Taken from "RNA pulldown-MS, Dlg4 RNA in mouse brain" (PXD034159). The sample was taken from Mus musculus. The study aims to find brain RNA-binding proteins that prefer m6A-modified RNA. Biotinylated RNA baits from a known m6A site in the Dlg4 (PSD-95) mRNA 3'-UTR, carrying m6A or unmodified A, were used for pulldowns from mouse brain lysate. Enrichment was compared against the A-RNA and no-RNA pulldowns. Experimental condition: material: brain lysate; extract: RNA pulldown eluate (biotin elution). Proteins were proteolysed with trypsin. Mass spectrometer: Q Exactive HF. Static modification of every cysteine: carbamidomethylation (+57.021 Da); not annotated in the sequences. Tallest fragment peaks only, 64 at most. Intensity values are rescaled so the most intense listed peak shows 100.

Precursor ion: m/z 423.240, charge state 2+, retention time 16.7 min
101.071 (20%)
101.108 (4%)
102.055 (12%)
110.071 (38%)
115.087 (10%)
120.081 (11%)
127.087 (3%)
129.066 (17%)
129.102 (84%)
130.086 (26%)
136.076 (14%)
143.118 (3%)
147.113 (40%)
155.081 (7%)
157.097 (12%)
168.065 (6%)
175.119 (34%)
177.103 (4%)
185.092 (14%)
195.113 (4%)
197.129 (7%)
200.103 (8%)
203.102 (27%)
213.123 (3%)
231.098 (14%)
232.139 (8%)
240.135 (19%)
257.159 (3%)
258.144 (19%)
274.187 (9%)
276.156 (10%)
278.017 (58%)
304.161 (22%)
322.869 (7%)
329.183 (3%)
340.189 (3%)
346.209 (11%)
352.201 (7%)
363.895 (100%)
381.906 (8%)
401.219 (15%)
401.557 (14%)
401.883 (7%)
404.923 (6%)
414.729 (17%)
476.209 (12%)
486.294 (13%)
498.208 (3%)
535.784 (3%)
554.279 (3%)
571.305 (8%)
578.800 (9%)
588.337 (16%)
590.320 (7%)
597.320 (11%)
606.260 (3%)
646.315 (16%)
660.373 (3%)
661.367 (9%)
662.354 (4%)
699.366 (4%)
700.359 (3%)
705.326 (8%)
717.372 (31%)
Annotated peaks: {"147.113": "y1", "346.209": "y4", "588.337": "y6", "717.372": "y7", "258.144": "b2", "571.305": "b5", "699.366": "b7", "129.102": "y1-H2O", "130.086": "y1-NH3", "257.159": "y3-H2O", "329.183": "y4-NH3", "700.359": "y7-NH3", "240.135": "b2-H2O", "554.279": "b5-NH3", "101.108": "a1", "414.729": "precursor-NH3²⁺", "200.103": "internal AAG", "102.055": "immonium E"}
Top hit: KELQ[+0.9840]AAGK, 70%; KEIQEAK, 10%; KEVNDLK, 5%
Precursor neutral mass: 844.465 Da